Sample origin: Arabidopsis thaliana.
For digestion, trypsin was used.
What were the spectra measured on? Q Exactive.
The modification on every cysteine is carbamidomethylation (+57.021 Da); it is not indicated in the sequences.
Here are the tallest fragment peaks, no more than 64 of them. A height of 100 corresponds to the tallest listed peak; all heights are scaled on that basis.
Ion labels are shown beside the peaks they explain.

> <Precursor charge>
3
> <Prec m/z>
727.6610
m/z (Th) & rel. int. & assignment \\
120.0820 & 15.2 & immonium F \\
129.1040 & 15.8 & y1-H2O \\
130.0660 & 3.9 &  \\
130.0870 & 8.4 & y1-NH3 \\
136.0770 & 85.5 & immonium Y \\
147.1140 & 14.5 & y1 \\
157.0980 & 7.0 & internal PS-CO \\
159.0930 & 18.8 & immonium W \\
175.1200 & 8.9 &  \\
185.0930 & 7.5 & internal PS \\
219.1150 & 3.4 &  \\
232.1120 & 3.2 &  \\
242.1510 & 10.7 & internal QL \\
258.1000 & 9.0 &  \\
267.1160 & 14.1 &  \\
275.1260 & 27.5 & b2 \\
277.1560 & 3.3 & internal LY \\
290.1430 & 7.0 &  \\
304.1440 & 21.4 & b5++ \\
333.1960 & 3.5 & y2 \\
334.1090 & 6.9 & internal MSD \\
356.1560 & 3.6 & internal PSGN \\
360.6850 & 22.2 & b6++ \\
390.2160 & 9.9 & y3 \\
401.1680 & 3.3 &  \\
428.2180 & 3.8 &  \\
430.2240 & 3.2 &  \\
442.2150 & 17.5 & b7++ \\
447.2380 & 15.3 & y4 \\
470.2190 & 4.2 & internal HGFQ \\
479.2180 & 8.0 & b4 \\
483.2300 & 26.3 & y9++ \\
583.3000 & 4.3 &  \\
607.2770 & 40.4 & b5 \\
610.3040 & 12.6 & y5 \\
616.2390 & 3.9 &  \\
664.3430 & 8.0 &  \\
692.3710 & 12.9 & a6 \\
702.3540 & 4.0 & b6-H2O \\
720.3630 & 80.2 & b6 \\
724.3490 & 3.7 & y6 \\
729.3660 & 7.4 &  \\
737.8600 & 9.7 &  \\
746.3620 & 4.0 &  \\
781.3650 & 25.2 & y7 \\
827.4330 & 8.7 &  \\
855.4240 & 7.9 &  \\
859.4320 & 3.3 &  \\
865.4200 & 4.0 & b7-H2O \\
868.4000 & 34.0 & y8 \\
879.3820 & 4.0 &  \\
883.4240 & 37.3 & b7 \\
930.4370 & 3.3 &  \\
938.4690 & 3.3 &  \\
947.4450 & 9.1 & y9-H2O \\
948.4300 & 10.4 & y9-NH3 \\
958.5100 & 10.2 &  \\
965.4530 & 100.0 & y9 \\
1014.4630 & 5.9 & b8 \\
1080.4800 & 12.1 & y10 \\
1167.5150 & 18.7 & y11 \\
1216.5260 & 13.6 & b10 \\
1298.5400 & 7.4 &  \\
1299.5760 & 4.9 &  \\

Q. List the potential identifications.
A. HHGFQLYMSDPSGNYGGWK, probability 0.99

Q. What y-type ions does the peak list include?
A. y1, y2, y3, y4, y5, y6, y7, y8, y9, y10 and y11.

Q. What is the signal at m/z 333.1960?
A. At m/z 333.1960: y2, corresponding to the last 2 residues (WK), charge 1+.

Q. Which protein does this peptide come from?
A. Proteasome subunit alpha type-4-A (PAC1, O81148), residues 142 to 160.